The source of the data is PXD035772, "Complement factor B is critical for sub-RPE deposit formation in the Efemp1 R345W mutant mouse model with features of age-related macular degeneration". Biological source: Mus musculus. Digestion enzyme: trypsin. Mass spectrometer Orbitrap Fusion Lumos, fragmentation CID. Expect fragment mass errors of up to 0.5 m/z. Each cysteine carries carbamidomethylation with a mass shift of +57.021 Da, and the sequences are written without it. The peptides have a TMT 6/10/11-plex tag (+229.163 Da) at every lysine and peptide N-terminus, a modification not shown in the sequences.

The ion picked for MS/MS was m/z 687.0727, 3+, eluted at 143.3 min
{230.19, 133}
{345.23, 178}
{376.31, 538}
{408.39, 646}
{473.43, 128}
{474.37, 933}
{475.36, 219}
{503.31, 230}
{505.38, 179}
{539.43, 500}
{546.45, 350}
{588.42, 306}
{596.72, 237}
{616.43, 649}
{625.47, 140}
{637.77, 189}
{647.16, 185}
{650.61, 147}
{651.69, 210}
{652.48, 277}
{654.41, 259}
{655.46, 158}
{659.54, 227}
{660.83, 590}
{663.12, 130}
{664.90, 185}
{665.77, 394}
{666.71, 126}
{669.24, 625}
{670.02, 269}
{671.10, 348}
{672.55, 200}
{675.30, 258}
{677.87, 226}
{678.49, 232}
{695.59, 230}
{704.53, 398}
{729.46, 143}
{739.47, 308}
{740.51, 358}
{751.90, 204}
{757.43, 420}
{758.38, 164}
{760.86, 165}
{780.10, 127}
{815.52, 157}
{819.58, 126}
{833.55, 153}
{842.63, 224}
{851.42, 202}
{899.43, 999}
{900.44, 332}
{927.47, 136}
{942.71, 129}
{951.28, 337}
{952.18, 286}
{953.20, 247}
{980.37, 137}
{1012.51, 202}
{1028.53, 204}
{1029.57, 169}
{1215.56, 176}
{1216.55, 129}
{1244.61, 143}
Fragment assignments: 376.31 -> y(1); 408.39 -> b(3)^2; 539.43 -> y(2); 546.45 -> b(5)^2; 652.48 -> y(3); 660.83 -> b(7)^2; 672.55 -> a(2); 695.59 -> b(8)-18^2; 704.53 -> b(8)^2; 739.47 -> y(4); 760.86 -> b(9)^2; 815.52 -> b(3); 833.55 -> b(10)-18^2; 842.63 -> b(10)^2; 1244.61 -> y(8)
Best hit: KLDFETQSLYK (0.99)
Calculated mass: 2058.1970 Da | Mass error: -0.3 ppm | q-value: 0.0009 | Neutral mass: 2058.196 Da | Order not shown by the fragments: K1-D3, F4-E5, T6-Q7